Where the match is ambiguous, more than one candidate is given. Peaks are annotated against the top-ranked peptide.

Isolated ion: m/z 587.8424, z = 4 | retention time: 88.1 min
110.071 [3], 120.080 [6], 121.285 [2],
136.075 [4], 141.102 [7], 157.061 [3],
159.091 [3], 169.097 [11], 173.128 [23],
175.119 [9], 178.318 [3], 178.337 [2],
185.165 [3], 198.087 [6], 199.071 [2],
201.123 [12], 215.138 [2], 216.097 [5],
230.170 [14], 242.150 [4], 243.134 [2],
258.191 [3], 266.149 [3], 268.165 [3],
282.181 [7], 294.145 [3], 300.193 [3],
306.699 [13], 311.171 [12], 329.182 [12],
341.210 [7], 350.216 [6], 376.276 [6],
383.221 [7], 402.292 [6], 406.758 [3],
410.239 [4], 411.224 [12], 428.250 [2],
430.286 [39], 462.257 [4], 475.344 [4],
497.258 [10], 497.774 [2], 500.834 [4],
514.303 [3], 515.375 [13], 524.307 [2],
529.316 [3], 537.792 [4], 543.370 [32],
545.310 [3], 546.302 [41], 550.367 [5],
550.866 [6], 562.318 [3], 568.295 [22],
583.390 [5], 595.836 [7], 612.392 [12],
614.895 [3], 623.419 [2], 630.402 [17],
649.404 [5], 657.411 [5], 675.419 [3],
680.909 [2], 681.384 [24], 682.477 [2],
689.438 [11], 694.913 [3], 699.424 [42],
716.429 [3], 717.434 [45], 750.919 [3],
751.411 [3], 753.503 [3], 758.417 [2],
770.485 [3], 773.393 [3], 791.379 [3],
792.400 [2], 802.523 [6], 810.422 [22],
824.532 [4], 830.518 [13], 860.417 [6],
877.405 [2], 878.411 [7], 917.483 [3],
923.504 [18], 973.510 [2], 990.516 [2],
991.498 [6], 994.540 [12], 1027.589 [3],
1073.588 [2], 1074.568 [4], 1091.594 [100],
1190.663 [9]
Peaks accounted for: 110.071 is imm. H, 141.102 is int. PA-CO, 169.097 is int. PA, 173.128 is int. IS-CO, 175.119 is y1, 198.087 is int. QS-H2O, 201.123 is int. IS, 215.138 is int. LE-CO, 216.097 is int. QS, 230.170 is whole tag, 242.150 is int. IQ, 243.134 is int. LE, 268.165 is int. VPA, 282.181 is int. PAL, 300.193 is int. SIV, 306.699 is b3-H2O++, 311.171 is int. SIQ-H2O, 329.182 is int. SIQ, 350.216 is b4-H2O++, 402.292 is a1, 406.758 is b5-H2O++, 411.224 is int. PALE, 428.250 is int. QSIV, 430.286 is b1, 462.257 is y8++, 497.258 is y4, 497.774 is y9++, 514.303 is b7-H2O++, 515.375 is a2, 524.307 is int. PALEI, 537.792 is y10-NH3++, 543.370 is b2, 546.302 is y10++, 568.295 is y5, 595.836 is y11++, 612.392 is b3-H2O, 630.402 is b3, 681.384 is y6, 689.438 is a4, 699.424 is b4-H2O, 717.434 is b4, 750.919 is y14-H2O++, 751.411 is y14-NH3++, 802.523 is a5, 810.422 is y7, 830.518 is b5, 923.504 is y8, 994.540 is y9, 1027.589 is b7-H2O, 1073.588 is y10-H2O, 1074.568 is y10-NH3, 1091.594 is y10, 1190.663 is y11
Sequences that fit:
1) (tmt)-K(lac)ISSIQSIVPALEIANAHR - 75%
Observed mass: 2347.340 Da

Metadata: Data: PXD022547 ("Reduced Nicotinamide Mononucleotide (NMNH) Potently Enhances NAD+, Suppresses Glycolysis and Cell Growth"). The sample analysed here came from Homo sapiens. Conditions of this sample: material: cultured cells. Protease: trypsin. Peptides were fragmented with HCD and the spectra were recorded on Orbitrap Fusion Lumos.